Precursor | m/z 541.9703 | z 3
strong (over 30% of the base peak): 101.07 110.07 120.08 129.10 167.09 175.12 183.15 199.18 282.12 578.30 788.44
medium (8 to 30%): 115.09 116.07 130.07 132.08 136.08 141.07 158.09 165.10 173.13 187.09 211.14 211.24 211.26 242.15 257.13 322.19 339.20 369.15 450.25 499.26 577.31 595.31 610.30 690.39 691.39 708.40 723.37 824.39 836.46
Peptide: (cam)-LLSHSIQPIQQFR (confidence 0.60); else LLSH(cam)SIQPIQQFR (confidence 0.10)
Peak identities under the best match: 788.44 is y6, 578.30 is y4, 120.08 is Imm-F, 101.07 is Imm-Q, 183.15 is internal-PI-CO, 175.12 is y1, 110.07 is Imm-H, 595.31 is b5, 691.39 is y5, 158.09 is y1-NH3, 577.31 is b5-H2O, 450.25 is y3, 708.40 is b6, 690.39 is b6-H2O, 211.14 is internal-PI, 836.46 is b7, 242.15 is internal-IQ, 257.13 is internal-QQ, 339.20 is internal-IQP, 322.19 is y2

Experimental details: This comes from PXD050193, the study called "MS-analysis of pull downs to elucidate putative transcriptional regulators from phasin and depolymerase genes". This one is from Cupriavidus necator H16. Sample details: strain: Re2058/pCB113 (derived from H16); material: promoter pull-down eluate from crude protein extract; medium: mineral salts medium with canola oil and urea; treatment: promoter DNA pull-down. Proteins were cut into peptides with trypsin. Data acquired on Q Exactive HF. Fragment peaks have been charge-reduced to 1+ wherever their charge could be determined.